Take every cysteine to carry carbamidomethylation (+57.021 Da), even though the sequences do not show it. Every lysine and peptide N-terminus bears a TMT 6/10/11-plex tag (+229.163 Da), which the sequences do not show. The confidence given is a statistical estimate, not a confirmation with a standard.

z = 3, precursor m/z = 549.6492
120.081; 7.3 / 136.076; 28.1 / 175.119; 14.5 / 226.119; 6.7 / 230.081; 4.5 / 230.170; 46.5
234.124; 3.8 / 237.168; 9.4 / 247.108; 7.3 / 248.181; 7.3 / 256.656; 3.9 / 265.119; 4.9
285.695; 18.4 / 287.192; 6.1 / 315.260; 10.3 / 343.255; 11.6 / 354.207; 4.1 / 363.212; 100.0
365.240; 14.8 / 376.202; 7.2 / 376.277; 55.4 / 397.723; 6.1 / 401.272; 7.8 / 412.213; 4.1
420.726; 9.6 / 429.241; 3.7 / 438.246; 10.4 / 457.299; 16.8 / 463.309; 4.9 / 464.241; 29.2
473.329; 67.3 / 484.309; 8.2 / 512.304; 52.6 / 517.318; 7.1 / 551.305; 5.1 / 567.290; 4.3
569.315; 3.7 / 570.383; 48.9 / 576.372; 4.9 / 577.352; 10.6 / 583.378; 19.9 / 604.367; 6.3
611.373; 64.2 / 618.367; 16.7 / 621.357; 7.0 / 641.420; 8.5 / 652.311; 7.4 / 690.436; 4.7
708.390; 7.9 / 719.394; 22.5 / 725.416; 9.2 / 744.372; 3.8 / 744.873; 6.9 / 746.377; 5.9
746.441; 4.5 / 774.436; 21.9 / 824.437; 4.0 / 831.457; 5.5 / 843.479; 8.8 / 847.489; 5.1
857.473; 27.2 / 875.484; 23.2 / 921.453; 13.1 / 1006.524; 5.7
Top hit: GPQVYTMAPPK (prob. 99%)
Mods: only the fixed ones
Mass error: -0.6 ppm
Intensity explained: 55%
Bond coverage: 9 of 10
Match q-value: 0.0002
Annotated peaks:
120.081; 7.3 = n/a / 136.076; 28.1 = Imm-Y / 175.119; 14.5 = n/a / 226.119; 6.7 = int. PQ / 230.081; 4.5 = n/a / 230.170; 46.5 = tag ion
234.124; 3.8 = n/a / 237.168; 9.4 = y2²⁺ / 247.108; 7.3 = int. YT-H2O / 248.181; 7.3 = n/a / 256.656; 3.9 = n/a / 265.119; 4.9 = int. YT
285.695; 18.4 = y3²⁺ / 287.192; 6.1 = b1 / 315.260; 10.3 = n/a / 343.255; 11.6 = n/a / 354.207; 4.1 = n/a / 363.212; 100.0 = n/a
365.240; 14.8 = n/a / 376.202; 7.2 = n/a / 376.277; 55.4 = y1 / 397.723; 6.1 = n/a / 401.272; 7.8 = n/a / 412.213; 4.1 = n/a
420.726; 9.6 = n/a / 429.241; 3.7 = n/a / 438.246; 10.4 = n/a / 457.299; 16.8 = n/a / 463.309; 4.9 = n/a / 464.241; 29.2 = n/a
473.329; 67.3 = y2 / 484.309; 8.2 = a3 / 512.304; 52.6 = b3 / 517.318; 7.1 = n/a / 551.305; 5.1 = n/a / 567.290; 4.3 = n/a
569.315; 3.7 = n/a / 570.383; 48.9 = y3 / 576.372; 4.9 = n/a / 577.352; 10.6 = n/a / 583.378; 19.9 = a4 / 604.367; 6.3 = n/a
611.373; 64.2 = b4 / 618.367; 16.7 = n/a / 621.357; 7.0 = n/a / 641.420; 8.5 = y4 / 652.311; 7.4 = n/a / 690.436; 4.7 = n/a
708.390; 7.9 = n/a / 719.394; 22.5 = n/a / 725.416; 9.2 = n/a / 744.372; 3.8 = n/a / 744.873; 6.9 = n/a / 746.377; 5.9 = n/a
746.441; 4.5 = a5 / 774.436; 21.9 = b5 / 824.437; 4.0 = n/a / 831.457; 5.5 = n/a / 843.479; 8.8 = n/a / 847.489; 5.1 = a6
857.473; 27.2 = b6-H2O / 875.484; 23.2 = b6 / 921.453; 13.1 = n/a / 1006.524; 5.7 = b7

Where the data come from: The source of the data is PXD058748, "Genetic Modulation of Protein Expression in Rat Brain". The sample comes from Rattus norvegicus. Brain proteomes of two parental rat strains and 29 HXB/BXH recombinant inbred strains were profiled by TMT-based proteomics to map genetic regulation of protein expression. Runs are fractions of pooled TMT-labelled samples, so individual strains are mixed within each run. The sample: material: whole brain. Digestion protease: trypsin. Fragmentation: HCD; instrument: Orbitrap Fusion.